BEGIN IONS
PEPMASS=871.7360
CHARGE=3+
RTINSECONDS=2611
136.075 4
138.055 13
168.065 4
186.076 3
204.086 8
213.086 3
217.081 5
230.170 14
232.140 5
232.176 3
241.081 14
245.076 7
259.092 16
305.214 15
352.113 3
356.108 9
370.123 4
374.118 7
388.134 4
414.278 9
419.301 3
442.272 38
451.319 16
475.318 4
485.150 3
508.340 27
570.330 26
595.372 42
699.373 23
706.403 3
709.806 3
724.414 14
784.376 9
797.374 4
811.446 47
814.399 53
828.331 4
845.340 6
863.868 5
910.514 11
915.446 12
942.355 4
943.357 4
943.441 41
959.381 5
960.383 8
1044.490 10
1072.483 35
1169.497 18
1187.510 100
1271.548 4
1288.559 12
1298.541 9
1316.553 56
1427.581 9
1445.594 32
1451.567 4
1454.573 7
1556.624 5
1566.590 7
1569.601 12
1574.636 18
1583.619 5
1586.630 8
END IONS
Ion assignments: 451.32 (y1 +K[+304.2071]), 508.34 (y2 +G), 595.37 (y3 +S), 724.41 (y4 +E), 811.45 (y5 +S), 910.51 (y6 +V), 442.27 (b1 +[+304.2071]-H), 570.33 (b2 +Q), 699.37 (b3 +E), 814.40 (b4 +D), 943.44 (b5 +E), 1072.48 (b6 +E), 1187.51 (b7 +D), 1316.55 (b8 +E), 1445.59 (b9 +E), 1574.64 (b10 +E), 706.40 (y4-H2O), 797.37 (b4-NH3), 1169.50 (b7-H2O), 1298.54 (b8-H2O), 1427.58 (b9-H2O), 1556.62 (b10-H2O), 414.28 (a1), 915.45 (a5), 1044.49 (a6), 1288.56 (a8), 217.08 (int(SE)), 241.08 (int(EE-H2O)), 245.08 (int(ED)), 259.09 (int(EE)), 356.11 (int(EDE-H2O)), 370.12 (int(EEE-H2O)), 374.12 (int(EDE)), 388.13 (int(EEE)), 305.21 (tag ion)
Candidate sequences: {"[+304.2071]-HQEDEEDEEEEVSESGK[+304.2071]": "confident"}
Elemental formula: C94[13C]14H167N23[15N]4O47 | Precursor error: +0.1 ppm | Bonds covered: 16 of 16 | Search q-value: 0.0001 | Stretches of unproven order: none

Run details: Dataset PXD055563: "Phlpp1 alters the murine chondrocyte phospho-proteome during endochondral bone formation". The sample was prepared from Mus musculus. The sample: material: chondrocytes; extract: total protein (unenriched); fraction: 12. Digestion was done with trypsin. What were the spectra measured on? Orbitrap Fusion Lumos.